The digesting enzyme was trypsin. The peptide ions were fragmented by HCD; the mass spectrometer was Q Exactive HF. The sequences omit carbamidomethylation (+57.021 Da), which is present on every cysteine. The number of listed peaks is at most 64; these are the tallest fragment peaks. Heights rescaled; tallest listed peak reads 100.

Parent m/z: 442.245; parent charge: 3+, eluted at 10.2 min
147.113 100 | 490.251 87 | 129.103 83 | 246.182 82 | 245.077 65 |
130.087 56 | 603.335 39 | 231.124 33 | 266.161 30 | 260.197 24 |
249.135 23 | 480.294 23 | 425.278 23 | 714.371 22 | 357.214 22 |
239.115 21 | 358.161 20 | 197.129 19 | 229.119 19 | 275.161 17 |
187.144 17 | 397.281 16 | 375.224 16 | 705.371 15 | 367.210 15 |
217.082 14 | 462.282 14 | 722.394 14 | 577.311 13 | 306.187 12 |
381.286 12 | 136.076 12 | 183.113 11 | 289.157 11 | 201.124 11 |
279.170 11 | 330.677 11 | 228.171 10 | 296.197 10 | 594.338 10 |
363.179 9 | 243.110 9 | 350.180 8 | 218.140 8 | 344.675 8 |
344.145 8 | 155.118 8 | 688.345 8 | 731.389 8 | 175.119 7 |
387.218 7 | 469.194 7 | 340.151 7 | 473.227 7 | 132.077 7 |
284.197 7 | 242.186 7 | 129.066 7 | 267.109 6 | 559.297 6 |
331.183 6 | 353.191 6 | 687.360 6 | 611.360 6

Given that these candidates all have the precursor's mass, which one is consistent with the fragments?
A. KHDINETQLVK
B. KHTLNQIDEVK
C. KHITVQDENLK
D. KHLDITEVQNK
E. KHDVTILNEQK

KHTLNQIDEVK, listed as B.

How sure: 99%
Ion assignments: 147.113 = y1, 490.251 = y4, 129.103 = y1-H2O, 246.182 = y2, 245.077 = DE internal, 130.087 = y1-NH3, 603.335 = y5, 266.161 = b2, 249.135 = b2-NH3, 480.294 = b4, 714.371 = y6-NH3, 357.214 = y3-H2O, 239.115 = HT internal, 358.161 = IDE internal, 229.119 = ID internal, 375.224 = y3, 705.371 = b6-NH3, 367.210 = b3, 217.082 = DE-CO internal, 462.282 = b4-H2O, 722.394 = b6, 577.311 = b5-NH3, 289.157 = b5-NH3^2+, 201.124 = ID-CO internal, 228.171 = y2-H2O, 594.338 = b5, 243.110 = NQ internal, 350.180 = b3-NH3, 344.145 = DEV internal, 731.389 = y6, 340.151 = IDE-H2O internal, 473.227 = y4-NH3, 353.191 = b6-NH3^2+